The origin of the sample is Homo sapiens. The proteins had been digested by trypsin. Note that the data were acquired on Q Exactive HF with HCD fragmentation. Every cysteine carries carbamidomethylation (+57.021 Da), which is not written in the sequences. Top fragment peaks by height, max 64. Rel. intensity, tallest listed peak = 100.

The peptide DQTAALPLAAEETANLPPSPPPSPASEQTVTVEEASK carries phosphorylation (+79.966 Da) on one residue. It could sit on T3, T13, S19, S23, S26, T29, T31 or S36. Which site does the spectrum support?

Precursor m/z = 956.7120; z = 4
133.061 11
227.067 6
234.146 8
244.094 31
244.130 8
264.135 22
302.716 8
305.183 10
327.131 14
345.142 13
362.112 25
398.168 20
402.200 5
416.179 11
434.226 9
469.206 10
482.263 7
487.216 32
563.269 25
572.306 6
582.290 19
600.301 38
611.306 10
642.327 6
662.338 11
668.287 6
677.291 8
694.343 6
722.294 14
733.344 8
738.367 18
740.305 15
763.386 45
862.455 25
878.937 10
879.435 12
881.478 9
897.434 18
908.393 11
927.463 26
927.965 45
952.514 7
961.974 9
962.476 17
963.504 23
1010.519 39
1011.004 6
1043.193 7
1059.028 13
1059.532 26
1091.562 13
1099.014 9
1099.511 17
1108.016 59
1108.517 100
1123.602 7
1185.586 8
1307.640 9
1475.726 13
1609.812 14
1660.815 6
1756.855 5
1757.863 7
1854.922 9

S19, not S23, is consistent with y17++ at 878.937, y18++ at 927.463 and y17 at 1756.855. ion(s): y21++ at 1108.016 and b16 at 1609.812 | fits: S19 | does not fit: T13. The ion evidence from y14++ at 738.367, y18++ at 927.463 and y14 at 1475.726 matches a modified S19 and not a modification on S26. So it is S19: DQTAALPLAAEETANLPPS(+79.97)PPPSPASEQTVTVEEASK.

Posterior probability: 0.99
Fragment ions: y2 at 234.146, y3 at 305.183, y4 at 434.226, y5 at 563.269, y6 at 662.338, y7 at 763.386, y8 at 862.455, y9 at 963.504, y10 at 1091.562, y12 at 1307.640, y14 at 1475.726, y14++ at 738.367, y17 at 1756.855, y17++ at 878.937, y18++ at 927.463, y21++ at 1108.016, b2 at 244.094, b3 at 345.142, b4 at 416.179, b5 at 487.216, b6 at 600.301, b9 at 881.478, b10 at 952.514, b16 at 1609.812, y19-H3PO4++ at 961.974, y21-H3PO4++ at 1059.028, y21-H2O++ at 1099.014, y21-NH3++ at 1099.511, y32-NH3++ at 1660.815, b2-NH3 at 227.067, b3-H2O at 327.131, b4-H2O at 398.168, b5-H2O at 469.206, b6-H2O at 582.290, a6 at 572.306, internal-TAA at 244.130, internal-PPS(+79.97) at 362.112, internal-PLAAE at 482.263, internal-PLAAEE at 611.306, y17++ M+1 at 879.435, y18++ M+1 at 927.965, y19-H3PO4++ M+1 at 962.476, y21-H3PO4++ M+1 at 1059.532, y21++ M+1 at 1108.517, y17 M+1 at 1757.863